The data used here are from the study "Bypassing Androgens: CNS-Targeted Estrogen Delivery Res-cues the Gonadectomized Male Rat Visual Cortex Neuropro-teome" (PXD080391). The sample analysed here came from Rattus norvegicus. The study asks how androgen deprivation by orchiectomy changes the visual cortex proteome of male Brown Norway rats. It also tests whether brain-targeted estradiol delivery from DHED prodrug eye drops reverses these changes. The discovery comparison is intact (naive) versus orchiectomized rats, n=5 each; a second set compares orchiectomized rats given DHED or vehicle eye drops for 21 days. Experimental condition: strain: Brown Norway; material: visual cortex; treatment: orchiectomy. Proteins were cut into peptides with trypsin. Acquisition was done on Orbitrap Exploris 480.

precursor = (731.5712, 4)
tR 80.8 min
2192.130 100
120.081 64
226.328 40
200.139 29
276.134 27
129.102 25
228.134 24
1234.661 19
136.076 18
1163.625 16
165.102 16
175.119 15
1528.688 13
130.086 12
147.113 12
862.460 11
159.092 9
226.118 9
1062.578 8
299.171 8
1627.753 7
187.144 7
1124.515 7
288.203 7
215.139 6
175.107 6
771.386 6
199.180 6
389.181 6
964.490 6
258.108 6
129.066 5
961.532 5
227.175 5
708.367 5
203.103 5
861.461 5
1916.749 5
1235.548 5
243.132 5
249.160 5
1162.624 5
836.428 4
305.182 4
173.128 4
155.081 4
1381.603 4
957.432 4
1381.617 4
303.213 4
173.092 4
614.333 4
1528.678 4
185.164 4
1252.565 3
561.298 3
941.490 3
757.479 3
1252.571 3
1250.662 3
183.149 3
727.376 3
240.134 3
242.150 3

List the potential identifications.
TTPQYMEGMEQVFEQC[Carbamidomethyl]QQFEEKR (confidence 0.99)

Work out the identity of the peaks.
y1 +R = 175.119, y2 +K = 303.213, y4 +EE = 561.298, y5 +F = 708.367, y6 +Q = 836.428, y7 +Q = 964.490, y8 +C[Carbamidomethyl] = 1124.515, y9 +Q = 1252.571, y10 +E = 1381.617, y11 +F = 1528.688, y12 +V = 1627.753, b2 +TT = 203.103, y9-NH3 = 1235.548, a2 = 175.107, int(PQY) = 389.181, imm F = 120.081, imm Y = 136.076